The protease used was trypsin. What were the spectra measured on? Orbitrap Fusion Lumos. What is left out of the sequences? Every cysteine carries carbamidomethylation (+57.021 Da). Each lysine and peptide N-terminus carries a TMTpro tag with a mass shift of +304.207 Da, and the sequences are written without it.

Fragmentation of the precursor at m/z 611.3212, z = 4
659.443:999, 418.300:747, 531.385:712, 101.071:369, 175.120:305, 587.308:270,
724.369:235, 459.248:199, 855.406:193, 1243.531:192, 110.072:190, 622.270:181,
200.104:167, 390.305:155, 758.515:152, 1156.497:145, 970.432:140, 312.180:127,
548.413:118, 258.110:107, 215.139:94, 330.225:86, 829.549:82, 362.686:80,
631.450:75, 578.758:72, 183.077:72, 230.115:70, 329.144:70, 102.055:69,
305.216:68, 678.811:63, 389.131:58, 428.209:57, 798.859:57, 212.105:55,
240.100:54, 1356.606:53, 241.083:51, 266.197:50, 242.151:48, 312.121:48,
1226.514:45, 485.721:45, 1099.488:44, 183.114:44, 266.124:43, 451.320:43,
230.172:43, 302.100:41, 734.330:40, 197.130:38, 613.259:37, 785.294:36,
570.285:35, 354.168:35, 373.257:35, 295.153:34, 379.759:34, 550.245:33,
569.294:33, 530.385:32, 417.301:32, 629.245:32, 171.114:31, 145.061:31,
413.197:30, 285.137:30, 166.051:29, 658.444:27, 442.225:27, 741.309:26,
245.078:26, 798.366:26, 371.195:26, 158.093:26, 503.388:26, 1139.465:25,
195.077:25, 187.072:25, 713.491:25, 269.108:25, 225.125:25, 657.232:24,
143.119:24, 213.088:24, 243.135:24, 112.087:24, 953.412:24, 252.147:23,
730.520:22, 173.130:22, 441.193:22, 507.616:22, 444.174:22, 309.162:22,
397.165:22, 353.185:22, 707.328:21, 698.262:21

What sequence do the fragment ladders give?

Converting the precursor at m/z 611.3212 (4+) to neutral mass gives 2441.256 Da.

The y ions, taken from the C-terminus, build up from water plus a proton (19.018):
y1 175.120: +156.102 = R
y2 312.180: +137.060 = H
y3 459.248: +147.068 = F
y4 587.308: +128.060 = Q
y5 724.369: +137.061 = H
y6 855.406: +131.037 = M
y7 970.432: +115.026 = D
y8 1099.488: +129.056 = E
y9 1156.497: +57.009 = G
y10 1243.531: +87.034 = S
y11 1356.606: +113.075 = L/I
MH+ minus the last y ion: 1085.66 = an open gap

b ladder from the N-terminus, baseline proton = 1.007:
b1 418.300: +417.293 = L/I with the terminal +304.21
b2 531.385: +113.085 = L/I
b3 659.443: +128.058 = Q
b4 758.515: +99.072 = V
b5 829.549: +71.034 = A

The complement of y 1356.606 lies 257.12 from b 829.549: maybe A + W, or E + Q; order not shown

That gives LLQVA{257.12}LSGEDMHQFHR; these steps do not settle the rest. L stands for leucine or isoleucine, which have the same mass.

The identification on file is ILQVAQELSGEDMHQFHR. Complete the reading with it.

257.12 = QE (calculated 257.101)
Calculated mass 2441.245 Da; observed 2441.256 Da.

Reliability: very strong, 99%
Interpreted peaks:
101.071: imm Q
102.055: imm E
110.072: imm H
112.087: imm R-NH3
143.119: internal VA-CO
145.061: internal SG
158.093: y1-NH3
171.114: internal VA
175.120: y1
187.072: internal GE
200.104: internal AQ
215.139: internal EL-CO
225.125: internal EL-H2O
230.115: internal QE-CO
240.100: internal QE-H2O
242.151: internal LQ
243.135: internal EL
245.078: internal ED
258.110: internal QE
266.124: internal HQ
269.108: internal MH
285.137: internal FH
295.153: y2-NH3
302.100: internal GED
305.216: whole tag
312.180: y2
329.144: internal AQE
353.185: internal QEL-H2O
354.168: y5-NH3^2
362.686: y5^2
371.195: internal QEL
389.131: internal SGED
390.305: a1
397.165: internal MHQ
413.197: internal HQF
418.300: b1
428.209: y6^2
442.225: y3-NH3
459.248: y3
485.721: y7^2
503.388: a2
531.385: b2
550.245: y8^2
569.294: y4-H2O
570.285: y4-NH3
578.758: y9^2
587.308: y4
613.259: y10-H2O^2
622.270: y10^2
631.450: a3
659.443: b3
678.811: y11^2
724.369: y5
730.520: a4
734.330: y12-H2O^2
758.515: b4
798.366: y13-H2O^2
798.859: y13-NH3^2
829.549: b5
855.406: y6
953.412: y7-NH3
970.432: y7
1099.488: y8
1139.465: y9-NH3
1156.497: y9
1226.514: y10-NH3
1243.531: y10
1356.606: y11